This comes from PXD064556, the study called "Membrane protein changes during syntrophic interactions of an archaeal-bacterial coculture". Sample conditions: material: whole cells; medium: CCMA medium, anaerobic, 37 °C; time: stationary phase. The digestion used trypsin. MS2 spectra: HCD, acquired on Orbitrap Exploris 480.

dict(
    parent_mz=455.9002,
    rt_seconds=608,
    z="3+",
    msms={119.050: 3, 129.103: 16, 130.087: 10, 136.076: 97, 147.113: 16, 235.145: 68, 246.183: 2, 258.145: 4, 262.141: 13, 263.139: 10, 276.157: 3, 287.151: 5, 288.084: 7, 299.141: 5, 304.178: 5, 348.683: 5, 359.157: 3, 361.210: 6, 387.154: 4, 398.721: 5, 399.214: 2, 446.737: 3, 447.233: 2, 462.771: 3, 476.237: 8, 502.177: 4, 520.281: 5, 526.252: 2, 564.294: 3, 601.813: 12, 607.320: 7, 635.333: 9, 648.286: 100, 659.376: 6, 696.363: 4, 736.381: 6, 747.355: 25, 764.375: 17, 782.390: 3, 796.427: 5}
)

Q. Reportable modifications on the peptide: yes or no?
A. No reportable modification.

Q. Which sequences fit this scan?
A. YYDKHGDLQVK
Est. probability: 99%

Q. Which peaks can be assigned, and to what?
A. 129.103 -> y(1)-H2O; 130.087 -> y(1)-NH3; 136.076 -> immonium Y; 147.113 -> y(1); 246.183 -> y(2); 299.141 -> a(2); 398.721 -> y(7)²⁺; 462.771 -> y(8)²⁺; 520.281 -> y(9)²⁺; 601.813 -> y(10)²⁺; 659.376 -> y(6); 796.427 -> y(7)